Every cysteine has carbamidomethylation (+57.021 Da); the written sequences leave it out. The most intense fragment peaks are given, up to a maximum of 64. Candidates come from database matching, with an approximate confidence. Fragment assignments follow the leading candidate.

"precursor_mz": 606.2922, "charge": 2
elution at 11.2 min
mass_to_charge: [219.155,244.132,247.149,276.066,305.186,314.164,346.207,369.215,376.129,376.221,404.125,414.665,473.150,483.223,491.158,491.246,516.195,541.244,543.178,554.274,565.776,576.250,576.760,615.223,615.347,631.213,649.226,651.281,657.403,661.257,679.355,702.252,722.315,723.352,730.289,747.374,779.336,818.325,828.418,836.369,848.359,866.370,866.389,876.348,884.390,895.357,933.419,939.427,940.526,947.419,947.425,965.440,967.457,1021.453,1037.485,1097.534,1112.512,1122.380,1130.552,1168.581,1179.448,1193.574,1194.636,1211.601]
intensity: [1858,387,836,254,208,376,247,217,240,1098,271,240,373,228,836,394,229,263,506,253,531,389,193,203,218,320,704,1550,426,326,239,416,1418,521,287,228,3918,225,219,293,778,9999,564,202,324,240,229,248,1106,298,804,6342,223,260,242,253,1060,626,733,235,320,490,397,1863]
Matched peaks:
ion	m/z
y3 +SAK	305.186
y4 +A	376.221
y5 +D	491.246
y6 +C	651.281
y7 +A	722.315
y8 +G	779.336
y9 +S	866.370
y10 +V	965.440
y10++	483.223
y11 +F	1112.512
b3 +VFV	346.207
b8	836.369
y9-H2O	848.359
y10-H2O	947.425
internal-VSG	244.132
internal-CD	276.066
internal-SGAC	376.129
internal-GACD	404.125
Best hit: VFVSGACDASAK, secure, 99%
Modified residues: only the fixed ones; Molecular formula: C51H82N14O18S; Precursor error: +3.8 ppm; Intensity explained: 59%; Backbone bonds with an ion: 9 of 11; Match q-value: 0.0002

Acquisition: Enzyme: trypsin. Instrument: timsTOF Pro.